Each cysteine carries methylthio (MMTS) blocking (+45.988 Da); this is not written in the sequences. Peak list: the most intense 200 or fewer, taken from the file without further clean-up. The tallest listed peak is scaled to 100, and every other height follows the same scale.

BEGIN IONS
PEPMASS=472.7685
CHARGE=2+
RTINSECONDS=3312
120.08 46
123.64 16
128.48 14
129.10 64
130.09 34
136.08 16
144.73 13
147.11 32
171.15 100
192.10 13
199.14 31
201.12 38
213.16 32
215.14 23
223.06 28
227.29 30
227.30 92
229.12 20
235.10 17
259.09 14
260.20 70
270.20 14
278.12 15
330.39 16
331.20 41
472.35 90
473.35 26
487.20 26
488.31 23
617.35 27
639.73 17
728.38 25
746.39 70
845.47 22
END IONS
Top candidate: VVEELDIK, 99%
Modified residues: none | Calculated monoisotopic mass: 943.5226 Da | Error: -0.2 ppm | Matched intensity: 52% | Backbone bonds with an ion: 6 of 7 | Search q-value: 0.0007 | Neutral mass: 943.522 Da
Fragment matches:
129.10: y1-H2O
130.09: y1-NH3
147.11: y1
171.15: a2
199.14: b2
201.12: int(VE-CO)
229.12: int(VE)
259.09: int(EE)
260.20: y2
487.20: int(EELD)
488.31: y4
617.35: y5
728.38: y6-H2O
746.39: y6
845.47: y7

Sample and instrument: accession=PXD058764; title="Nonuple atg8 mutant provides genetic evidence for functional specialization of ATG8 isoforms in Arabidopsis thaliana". Species: Arabidopsis thaliana. Experimental condition: strain: Col-0; material: seedlings, 7-day-old; extract: streptavidin pull-down of biotinylated proteins, on-bead trypsin digest. Proteolysis was carried out with trypsin. Fragmentation: HCD; instrument: Orbitrap Exploris 480.